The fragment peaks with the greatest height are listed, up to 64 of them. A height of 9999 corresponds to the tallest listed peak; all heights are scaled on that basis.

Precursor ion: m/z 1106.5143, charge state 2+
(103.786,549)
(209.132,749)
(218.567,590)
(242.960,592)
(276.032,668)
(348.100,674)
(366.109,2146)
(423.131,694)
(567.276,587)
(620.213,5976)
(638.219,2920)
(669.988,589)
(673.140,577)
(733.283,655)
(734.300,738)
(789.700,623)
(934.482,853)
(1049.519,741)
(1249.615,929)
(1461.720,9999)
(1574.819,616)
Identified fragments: b2-H2O at 348.100, b2 at 366.109, b3 at 423.131, b5-H2O at 620.213, b5 at 638.219, b6-H2O at 733.283, y9 at 934.482, y10 at 1049.519, y12 at 1249.615, y14 at 1461.720, y15 at 1574.819
Leading candidate: [Acetyl]-YC[Carbamidomethyl]GNTIPDSIDTSSNTAVVR
P(correct): 0.40
Could also be: another sequence or form [0.60]
Observed mass: 2211.014 Da

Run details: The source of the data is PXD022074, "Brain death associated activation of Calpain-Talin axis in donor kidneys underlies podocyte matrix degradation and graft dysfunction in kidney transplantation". Taxonomy: Homo sapiens. Sample details: run type: fraction series; material: kidney cortex biopsy, pooled; fraction: gel slice 03. The protein sample was treated with trypsin for digestion. Mass spectrometer: Q Exactive HF.